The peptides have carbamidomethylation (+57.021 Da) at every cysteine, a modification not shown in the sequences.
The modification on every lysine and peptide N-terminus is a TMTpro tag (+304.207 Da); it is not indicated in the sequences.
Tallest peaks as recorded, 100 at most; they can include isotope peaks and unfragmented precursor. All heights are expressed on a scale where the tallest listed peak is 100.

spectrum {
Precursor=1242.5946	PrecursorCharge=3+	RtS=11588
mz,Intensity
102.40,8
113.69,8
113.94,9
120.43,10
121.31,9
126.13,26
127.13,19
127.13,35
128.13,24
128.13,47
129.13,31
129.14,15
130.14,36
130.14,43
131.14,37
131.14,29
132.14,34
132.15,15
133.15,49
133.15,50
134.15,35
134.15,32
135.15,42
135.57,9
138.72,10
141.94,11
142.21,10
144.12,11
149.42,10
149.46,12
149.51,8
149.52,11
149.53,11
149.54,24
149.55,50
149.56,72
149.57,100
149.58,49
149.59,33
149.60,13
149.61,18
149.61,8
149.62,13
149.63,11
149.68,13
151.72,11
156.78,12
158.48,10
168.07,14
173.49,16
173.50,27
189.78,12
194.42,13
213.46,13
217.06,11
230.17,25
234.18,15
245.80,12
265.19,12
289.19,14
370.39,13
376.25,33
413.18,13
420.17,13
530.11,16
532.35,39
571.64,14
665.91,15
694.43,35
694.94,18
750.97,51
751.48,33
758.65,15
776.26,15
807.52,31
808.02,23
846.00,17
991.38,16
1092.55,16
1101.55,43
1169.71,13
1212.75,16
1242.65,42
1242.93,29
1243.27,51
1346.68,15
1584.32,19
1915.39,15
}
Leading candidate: AAPSKPGLGLLPDYDDEEEEEEEGGGEER (confidence 0.90)
Chemical formula: C146[13C]14H247N35[15N]4O62 | Precursor error: -2.8 ppm | Share of listed intensity explained: 44% | Stretches of unproven order: A2-K5, P6-L8, P12-E20, E21-R29
Annotation: 126.13 tag reporter, 127.13 tag reporter, 127.13 tag reporter, 128.13 tag reporter, 128.13 tag reporter, 129.13 tag reporter, 129.14 tag reporter, 130.14 tag reporter, 130.14 tag reporter, 131.14 tag reporter, 131.14 tag reporter, 132.14 tag reporter, 132.15 tag reporter, 133.15 tag reporter, 133.15 tag reporter, 134.15 tag reporter, 134.15 tag reporter, 135.15 tag reporter, 376.25 b1, 532.35 b5^2, 665.91 b8^2, 694.43 b9^2, 694.94 b9^2 isotope, 750.97 b10^2, 751.48 b10^2 isotope, 807.52 b11^2, 808.02 b11^2 isotope, 991.38 y9

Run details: Organism(s): Mus musculus. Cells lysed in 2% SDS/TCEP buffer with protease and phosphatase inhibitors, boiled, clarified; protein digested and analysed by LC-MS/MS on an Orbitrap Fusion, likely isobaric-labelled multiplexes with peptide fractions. Proteins were cut into peptides with trypsin. Fragmentation was carried out by HCD, with Orbitrap Fusion as the instrument.